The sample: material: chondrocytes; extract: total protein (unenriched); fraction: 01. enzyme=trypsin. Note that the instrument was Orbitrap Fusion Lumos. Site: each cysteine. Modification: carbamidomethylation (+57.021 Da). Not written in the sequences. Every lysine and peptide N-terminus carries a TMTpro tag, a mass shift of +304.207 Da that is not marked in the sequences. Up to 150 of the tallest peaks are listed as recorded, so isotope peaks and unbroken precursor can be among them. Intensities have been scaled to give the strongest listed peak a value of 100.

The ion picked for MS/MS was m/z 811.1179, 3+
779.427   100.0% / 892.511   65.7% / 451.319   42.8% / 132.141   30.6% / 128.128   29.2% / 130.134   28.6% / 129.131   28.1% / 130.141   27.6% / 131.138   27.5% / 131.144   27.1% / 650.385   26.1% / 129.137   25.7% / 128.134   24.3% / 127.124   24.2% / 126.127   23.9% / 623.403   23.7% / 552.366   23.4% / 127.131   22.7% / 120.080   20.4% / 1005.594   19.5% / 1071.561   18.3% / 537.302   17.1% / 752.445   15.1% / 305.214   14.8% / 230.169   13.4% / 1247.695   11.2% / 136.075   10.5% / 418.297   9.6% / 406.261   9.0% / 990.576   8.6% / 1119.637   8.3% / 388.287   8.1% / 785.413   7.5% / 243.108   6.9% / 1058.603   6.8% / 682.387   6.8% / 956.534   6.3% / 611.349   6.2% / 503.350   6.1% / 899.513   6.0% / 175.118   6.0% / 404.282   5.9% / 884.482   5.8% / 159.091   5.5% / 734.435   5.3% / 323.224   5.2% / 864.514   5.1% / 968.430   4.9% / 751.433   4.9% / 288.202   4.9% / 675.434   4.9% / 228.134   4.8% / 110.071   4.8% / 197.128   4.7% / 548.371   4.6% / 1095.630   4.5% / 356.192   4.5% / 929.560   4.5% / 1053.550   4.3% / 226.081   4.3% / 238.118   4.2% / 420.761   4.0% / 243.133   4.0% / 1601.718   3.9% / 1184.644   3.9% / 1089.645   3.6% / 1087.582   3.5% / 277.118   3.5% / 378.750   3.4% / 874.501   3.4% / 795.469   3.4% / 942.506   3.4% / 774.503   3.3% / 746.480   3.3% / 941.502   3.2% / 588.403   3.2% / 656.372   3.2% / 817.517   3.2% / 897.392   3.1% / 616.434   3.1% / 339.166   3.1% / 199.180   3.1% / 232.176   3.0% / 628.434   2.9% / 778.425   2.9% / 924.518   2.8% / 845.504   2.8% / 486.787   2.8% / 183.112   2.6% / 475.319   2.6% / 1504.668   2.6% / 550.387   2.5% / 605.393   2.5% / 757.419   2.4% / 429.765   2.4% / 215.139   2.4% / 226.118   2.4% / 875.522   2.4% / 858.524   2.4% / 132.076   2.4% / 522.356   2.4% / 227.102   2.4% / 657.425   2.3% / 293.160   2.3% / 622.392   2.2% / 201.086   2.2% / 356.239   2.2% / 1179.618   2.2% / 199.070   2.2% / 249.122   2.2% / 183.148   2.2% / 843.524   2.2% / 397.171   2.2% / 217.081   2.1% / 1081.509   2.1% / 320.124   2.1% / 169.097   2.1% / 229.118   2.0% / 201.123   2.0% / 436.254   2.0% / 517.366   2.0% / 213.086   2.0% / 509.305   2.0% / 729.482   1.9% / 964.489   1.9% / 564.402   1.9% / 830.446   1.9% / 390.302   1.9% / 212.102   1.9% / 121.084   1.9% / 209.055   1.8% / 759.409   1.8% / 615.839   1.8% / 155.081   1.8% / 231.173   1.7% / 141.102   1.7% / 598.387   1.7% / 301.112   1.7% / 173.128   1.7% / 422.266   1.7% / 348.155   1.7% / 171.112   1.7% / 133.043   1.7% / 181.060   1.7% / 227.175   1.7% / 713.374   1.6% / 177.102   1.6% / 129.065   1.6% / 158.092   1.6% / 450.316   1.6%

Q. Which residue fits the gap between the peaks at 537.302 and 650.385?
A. Peak-to-peak difference 113.083; matches leucine or isoleucine (L/I), residue mass 113.084.

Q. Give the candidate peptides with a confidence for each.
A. TMLELLNQLDGFEATK
Posterior probability: 0.99

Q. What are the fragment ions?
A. 451.319 y1; 552.366 y2; 623.403 y3; 752.445 y4; 899.513 y5; 956.534 y6; 1071.561 y7; 1184.644 y8; 406.261 b1; 537.302 b2; 650.385 b3; 779.427 b4; 892.511 b5; 1005.594 b6; 1119.637 b7; 1247.695 b8; 605.393 y3-H2O; 734.435 y4-H2O; 1053.550 y7-H2O; 874.501 b5-H2O; 509.305 a2; 622.392 a3; 751.433 a4; 864.514 a5; 199.180 int. LL-CO; 201.086 int. EA; 201.123 int. LD-CO; 215.139 int. LE-CO; 227.175 int. LL; 228.134 int. LN; 229.118 int. LD; 243.108 int. NQ; 243.133 int. LE; 249.122 int. FE-CO; 277.118 int. FE; 320.124 int. DGF; 348.155 int. FEA; 356.192 int. LNQ; 120.080 imm. F; 305.214 cleaved tag; 126.127 tag reporter; 127.124 tag reporter; 127.131 tag reporter; 128.128 tag reporter; 128.134 tag reporter; 129.131 tag reporter; 129.137 tag reporter; 130.134 tag reporter; 130.141 tag reporter; 131.138 tag reporter; 131.144 tag reporter; 132.141 tag reporter; 121.084 imm. F isotope

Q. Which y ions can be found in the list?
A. y1, y2, y3, y4, y5, y6, y7 and y8.

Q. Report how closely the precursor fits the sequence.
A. The theoretical m/z is 811.1181, which gives an error of -0.3 ppm.

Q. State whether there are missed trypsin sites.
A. Missed cleavages: none.